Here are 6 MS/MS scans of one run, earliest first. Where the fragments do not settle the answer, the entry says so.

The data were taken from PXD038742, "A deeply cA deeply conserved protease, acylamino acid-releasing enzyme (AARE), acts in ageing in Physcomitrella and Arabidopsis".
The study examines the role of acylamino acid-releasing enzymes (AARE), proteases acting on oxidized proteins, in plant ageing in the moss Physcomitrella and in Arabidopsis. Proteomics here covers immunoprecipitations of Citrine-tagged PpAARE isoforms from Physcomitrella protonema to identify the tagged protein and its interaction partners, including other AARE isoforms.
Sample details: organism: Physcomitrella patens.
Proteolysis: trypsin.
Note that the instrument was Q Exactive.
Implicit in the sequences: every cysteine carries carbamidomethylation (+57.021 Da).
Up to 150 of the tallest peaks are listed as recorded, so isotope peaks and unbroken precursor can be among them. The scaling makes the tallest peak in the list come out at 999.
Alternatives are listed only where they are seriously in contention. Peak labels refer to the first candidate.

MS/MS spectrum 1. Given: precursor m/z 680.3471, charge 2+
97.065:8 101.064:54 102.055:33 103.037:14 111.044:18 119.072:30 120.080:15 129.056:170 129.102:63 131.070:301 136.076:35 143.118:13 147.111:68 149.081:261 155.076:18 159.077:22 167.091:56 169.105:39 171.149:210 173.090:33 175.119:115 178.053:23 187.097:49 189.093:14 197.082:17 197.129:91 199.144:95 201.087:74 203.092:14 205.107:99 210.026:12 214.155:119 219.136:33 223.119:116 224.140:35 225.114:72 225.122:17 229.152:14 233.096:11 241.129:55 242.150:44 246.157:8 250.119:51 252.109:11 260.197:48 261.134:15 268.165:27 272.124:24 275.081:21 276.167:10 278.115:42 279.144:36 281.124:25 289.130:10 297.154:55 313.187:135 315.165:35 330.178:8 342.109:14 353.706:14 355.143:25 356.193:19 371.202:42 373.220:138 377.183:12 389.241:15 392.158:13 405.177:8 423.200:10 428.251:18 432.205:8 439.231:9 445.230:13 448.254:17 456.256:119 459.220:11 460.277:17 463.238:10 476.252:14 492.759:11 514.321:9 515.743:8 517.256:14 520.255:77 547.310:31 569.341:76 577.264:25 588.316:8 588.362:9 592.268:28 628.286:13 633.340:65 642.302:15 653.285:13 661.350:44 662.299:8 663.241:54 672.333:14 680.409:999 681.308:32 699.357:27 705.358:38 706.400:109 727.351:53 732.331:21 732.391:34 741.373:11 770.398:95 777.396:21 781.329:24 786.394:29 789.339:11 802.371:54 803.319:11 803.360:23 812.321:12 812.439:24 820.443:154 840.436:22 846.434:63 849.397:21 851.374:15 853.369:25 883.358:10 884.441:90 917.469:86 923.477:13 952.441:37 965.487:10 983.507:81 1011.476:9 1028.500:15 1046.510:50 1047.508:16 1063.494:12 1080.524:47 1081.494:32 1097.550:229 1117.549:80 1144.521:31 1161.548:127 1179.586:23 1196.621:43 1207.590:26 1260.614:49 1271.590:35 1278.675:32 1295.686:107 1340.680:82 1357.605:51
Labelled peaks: 175.119 is y1, 276.167 is y2, 373.220 is y3, 520.255 is y4, 633.340 is y5, 770.398 is y6, 884.441 is y7, 1161.548 is y9, 1260.614 is y10, 199.144 is b2, 313.187 is b3, 476.252 is b4, 727.351 is b6, 840.436 is b7, 356.193 is y3-NH3, 456.256 is y4-CH4SO, 569.341 is y5-CH4SO, 706.400 is y6-CH4SO, 820.443 is y7-CH4SO, 983.507 is y8-CH4SO, 515.743 is y8-NH3++, 1097.550 is y9-CH4SO, 1144.521 is y9-NH3, 1196.621 is y10-CH4SO, 459.220 is b4-NH3, 923.477 is b8-CH4SO, 171.149 is a2, 448.254 is a4, 699.357 is a6, 812.439 is a7, 377.183 is internal VNY, 392.158 is internal NYN, 136.076 is imm Y
Assignment: VVNYNHIM(+15.99)PTR
Confidence: confident
Mass error: +2.3 ppm

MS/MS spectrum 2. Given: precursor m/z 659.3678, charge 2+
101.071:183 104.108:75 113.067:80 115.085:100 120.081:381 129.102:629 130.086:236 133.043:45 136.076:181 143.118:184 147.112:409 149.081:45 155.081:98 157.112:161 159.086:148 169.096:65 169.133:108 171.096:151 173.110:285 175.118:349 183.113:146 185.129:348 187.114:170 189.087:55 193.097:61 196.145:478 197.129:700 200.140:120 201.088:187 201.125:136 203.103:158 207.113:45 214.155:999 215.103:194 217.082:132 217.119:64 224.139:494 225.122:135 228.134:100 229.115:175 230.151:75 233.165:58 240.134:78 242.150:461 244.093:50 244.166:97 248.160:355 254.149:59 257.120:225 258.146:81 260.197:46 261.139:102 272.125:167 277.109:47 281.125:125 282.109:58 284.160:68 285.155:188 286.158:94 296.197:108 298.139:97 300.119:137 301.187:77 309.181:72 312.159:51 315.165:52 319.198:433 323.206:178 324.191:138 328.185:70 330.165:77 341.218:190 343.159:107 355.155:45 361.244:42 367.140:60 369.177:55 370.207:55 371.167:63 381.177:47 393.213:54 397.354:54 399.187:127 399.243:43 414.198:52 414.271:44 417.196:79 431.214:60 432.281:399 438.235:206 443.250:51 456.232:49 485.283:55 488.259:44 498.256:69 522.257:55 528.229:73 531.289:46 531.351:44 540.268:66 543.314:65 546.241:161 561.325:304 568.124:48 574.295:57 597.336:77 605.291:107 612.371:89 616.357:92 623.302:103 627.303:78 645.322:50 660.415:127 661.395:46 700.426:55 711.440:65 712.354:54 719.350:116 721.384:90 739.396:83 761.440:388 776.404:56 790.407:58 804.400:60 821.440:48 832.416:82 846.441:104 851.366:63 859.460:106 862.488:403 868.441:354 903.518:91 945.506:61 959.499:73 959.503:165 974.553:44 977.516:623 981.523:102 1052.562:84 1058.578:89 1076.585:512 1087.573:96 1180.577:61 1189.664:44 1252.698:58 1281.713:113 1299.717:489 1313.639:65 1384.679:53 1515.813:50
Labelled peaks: 147.112 is y1, 248.160 is y2, 319.198 is y3, 432.281 is y4, 561.325 is y5, 761.440 is y7, 862.488 is y8, 977.516 is y9, 1076.585 is y10, 1189.664 is y11, 242.150 is b2, 341.218 is b3, 129.102 is y1-H2O, 130.086 is y1-NH3, 230.151 is y2-H2O, 301.187 is y3-H2O, 414.271 is y4-H2O, 543.314 is y5-H2O, 959.503 is y9-H2O, 1058.578 is y10-H2O, 224.139 is b2-H2O, 225.122 is b2-NH3, 323.206 is b3-H2O, 324.191 is b3-NH3, 438.235 is b4-H2O, 540.268 is b5-NH3, 739.396 is b7-H2O, 868.441 is b8-H2O, 981.523 is b9-H2O, 1052.562 is b10-H2O, 101.071 is a1, 214.155 is a2, 183.113 is internal TV-H2O, 185.129 is internal IA, 189.087 is internal DT-CO, 201.125 is internal TV, 203.103 is internal TT, 215.103 is internal VD, 217.082 is internal DT, 328.185 is internal LVD, 330.165 is internal TVE, 417.196 is internal VDTT, 431.214 is internal TTVE, 443.250 is internal TVEI
Assignment: QLVDTTVEIATK
Confidence: confident
Mass error: +1.7 ppm

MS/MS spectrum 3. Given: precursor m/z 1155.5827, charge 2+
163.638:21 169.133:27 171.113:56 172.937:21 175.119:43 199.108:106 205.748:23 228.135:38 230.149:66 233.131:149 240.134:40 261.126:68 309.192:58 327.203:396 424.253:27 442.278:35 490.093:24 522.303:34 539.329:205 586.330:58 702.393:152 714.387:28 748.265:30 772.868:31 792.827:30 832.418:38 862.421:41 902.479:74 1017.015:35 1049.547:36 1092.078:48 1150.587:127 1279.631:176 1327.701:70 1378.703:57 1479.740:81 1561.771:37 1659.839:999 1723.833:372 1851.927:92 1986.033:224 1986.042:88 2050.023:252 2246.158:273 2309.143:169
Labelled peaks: 175.119 is y1, 442.278 is y4, 539.329 is y5, 702.393 is y6, 902.479 is y8, 1049.547 is y9, 1150.587 is y10, 1279.631 is y11, 1378.703 is y12, 1723.833 is y15, 862.421 is y15++, 1851.927 is y16, 2050.023 is y18, 261.126 is b2, 522.303 is y5-NH3, 1659.839 is y15-CH4SO, 1986.033 is y18-CH4SO, 1017.015 is y18-NH3++, 233.131 is a2, 171.113 is internal LG, 199.108 is internal PT, 230.149 is internal TK, 309.192 is internal PTK-H2O, 327.203 is internal PTK, 424.253 is internal PTKP
Assignment: M(+15.99)IPTKPM(+15.99)TVETFAEYPPLGR
Confidence: confident
Mass error: +3.1 ppm

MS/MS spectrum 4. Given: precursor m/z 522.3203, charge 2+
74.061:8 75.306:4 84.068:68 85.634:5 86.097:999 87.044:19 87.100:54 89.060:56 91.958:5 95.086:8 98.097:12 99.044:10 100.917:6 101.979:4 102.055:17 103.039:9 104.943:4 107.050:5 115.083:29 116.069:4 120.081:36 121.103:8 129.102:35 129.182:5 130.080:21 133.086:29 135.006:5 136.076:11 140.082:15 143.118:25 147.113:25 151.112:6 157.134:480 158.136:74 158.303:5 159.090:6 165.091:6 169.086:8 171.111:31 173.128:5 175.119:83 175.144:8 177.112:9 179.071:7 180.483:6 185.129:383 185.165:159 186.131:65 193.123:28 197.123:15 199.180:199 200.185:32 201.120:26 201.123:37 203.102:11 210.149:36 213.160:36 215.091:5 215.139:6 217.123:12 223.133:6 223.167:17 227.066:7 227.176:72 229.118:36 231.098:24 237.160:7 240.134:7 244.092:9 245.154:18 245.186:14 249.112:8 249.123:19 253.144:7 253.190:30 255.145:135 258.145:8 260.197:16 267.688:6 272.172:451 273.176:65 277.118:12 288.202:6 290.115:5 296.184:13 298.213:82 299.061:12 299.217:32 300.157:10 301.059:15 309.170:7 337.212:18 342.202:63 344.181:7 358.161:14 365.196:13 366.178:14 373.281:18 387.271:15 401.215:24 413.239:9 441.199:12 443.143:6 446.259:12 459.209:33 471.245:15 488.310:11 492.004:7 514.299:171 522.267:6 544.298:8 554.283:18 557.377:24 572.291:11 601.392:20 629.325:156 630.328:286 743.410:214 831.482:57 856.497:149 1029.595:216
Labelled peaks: 147.113 is y1, 260.197 is y2, 373.281 is y3, 488.310 is y4, 601.392 is y5, 831.482 is y7, 213.160 is b2, 129.102 is y1-H2O, 185.165 is a2, 342.202 is internal LDL, 344.181 is internal TEL, 358.161 is internal ELD, 459.209 is internal TELD, 471.245 is internal ELDL, 74.061 is imm T, 86.097 is imm L/I, 102.055 is imm E, 87.100 is imm L/I isotope
Assignment: LVTELDLLK
Confidence: likely

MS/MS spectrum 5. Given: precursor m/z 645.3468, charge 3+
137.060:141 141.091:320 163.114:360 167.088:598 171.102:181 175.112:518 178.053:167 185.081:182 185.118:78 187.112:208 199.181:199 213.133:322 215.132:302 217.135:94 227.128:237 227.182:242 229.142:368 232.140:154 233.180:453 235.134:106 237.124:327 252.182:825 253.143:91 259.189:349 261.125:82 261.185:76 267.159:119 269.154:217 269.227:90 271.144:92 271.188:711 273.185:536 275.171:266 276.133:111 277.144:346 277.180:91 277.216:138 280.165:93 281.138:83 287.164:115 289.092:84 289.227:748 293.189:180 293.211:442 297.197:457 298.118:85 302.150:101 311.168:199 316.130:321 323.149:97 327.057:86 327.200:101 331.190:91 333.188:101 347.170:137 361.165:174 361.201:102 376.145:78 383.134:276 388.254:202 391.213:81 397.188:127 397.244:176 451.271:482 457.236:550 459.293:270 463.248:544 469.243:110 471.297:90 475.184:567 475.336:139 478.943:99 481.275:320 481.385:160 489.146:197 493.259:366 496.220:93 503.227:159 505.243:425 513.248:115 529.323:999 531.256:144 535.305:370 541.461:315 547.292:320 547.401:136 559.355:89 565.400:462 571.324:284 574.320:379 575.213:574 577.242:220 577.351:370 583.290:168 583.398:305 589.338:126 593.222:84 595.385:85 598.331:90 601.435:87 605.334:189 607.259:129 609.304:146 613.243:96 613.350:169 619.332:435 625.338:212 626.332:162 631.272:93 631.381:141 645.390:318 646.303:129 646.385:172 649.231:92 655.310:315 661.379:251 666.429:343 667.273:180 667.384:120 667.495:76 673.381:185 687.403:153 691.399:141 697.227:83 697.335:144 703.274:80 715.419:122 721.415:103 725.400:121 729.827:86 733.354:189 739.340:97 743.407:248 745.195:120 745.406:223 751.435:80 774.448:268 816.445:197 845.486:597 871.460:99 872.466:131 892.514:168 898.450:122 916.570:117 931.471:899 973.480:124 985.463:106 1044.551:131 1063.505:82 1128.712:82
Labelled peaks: 275.171 is y3, 388.254 is y4, 459.293 is y5, 574.320 is y6, 687.403 is y7, 816.445 is y8, 931.471 is y9, 1044.551 is y10, 276.133 is b2, 347.170 is b3, 531.256 is b5, 743.407 is b7, 457.236 is y9-H2O++, 513.248 is b5-H2O, 626.332 is b6-H2O, 725.400 is b7-H2O, 872.466 is b8-H2O
Assignment: QFAPSIVFIDEIDAIGAK
Confidence: probable
Mass error: -0.6 ppm

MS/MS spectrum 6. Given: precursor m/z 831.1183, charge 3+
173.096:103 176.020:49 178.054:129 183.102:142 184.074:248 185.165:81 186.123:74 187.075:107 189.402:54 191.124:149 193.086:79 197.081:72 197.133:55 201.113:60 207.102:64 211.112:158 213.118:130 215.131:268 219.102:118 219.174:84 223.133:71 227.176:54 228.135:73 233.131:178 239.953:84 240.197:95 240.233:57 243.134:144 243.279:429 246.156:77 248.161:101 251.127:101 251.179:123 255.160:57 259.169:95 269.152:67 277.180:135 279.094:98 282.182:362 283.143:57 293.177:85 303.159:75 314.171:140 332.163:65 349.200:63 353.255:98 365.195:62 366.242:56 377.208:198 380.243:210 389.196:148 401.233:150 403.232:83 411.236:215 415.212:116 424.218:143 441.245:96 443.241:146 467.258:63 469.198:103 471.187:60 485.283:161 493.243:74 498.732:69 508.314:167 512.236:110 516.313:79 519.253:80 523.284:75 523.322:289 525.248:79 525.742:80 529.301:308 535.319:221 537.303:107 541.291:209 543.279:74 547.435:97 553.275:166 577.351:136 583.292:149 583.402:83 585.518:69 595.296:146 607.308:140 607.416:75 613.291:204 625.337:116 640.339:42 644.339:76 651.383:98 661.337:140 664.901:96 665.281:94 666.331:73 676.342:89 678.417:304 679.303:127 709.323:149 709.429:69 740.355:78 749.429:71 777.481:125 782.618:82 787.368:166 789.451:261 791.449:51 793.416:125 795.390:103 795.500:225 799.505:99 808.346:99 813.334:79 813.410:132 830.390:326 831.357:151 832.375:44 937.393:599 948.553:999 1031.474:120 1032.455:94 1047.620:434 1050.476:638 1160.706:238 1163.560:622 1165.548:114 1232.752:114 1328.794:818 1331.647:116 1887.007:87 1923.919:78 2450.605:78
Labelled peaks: 248.161 is y2, 508.314 is y4, 678.417 is y6, 777.481 is y7, 948.553 is y9, 1047.620 is y10, 1160.706 is y11, 1328.794 is y13, 664.901 is y13++, 201.113 is b4++, 679.303 is b6, 808.346 is b7, 937.393 is b8, 469.198 is b8++, 1050.476 is b9, 525.742 is b9++, 1163.560 is b10, 1331.647 is b12, 666.331 is b12++, 380.243 is y7-H2O++, 1032.455 is b9-H2O, 282.182 is internal LPA
Assignment: TGNKDYEELLPALVGNVGLIFTK
Confidence: confident
Mass error: -1.6 ppm